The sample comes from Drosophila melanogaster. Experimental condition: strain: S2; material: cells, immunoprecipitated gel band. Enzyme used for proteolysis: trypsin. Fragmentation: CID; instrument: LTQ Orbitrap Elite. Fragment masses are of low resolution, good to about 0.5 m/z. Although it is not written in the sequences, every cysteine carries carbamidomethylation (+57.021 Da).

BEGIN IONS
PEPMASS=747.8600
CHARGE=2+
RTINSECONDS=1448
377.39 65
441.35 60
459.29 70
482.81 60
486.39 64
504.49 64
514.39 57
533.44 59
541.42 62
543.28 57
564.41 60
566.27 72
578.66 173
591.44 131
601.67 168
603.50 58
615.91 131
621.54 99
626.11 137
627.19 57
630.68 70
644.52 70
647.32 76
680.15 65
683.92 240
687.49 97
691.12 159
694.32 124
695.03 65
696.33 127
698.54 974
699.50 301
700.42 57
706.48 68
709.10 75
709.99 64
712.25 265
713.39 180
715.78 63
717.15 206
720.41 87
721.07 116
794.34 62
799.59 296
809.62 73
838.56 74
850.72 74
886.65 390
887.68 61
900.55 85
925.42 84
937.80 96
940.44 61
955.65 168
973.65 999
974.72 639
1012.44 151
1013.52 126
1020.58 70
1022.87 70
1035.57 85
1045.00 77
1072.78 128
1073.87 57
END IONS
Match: YGTTVSSTPSHTTR
Confidence: confident, 99%
PTMs: none | Molecular formula: C62H99N19O24 | Calculated monoisotopic mass: 1493.7110 Da | Error: -3.7 ppm | From protein: Cyclin-dependent kinase 12 (Cdk12, Q9VP22) | Position in protein: 442-455 | Observed mass: 1493.705 Da | Residues the ladder does not order: Y1-T4, T12-R14
Marked peaks:
  377.39 y3
  504.49 b5-18
  514.39 y4
  591.44 b6-18
  601.67 y5
  696.33 b7
  698.54 y6
  699.50 y6+i
  799.59 y7
  886.65 y8
  887.68 y8+i
  955.65 y9-18
  973.65 y9
  974.72 y9+i
  1072.78 y10
  1073.87 y10+i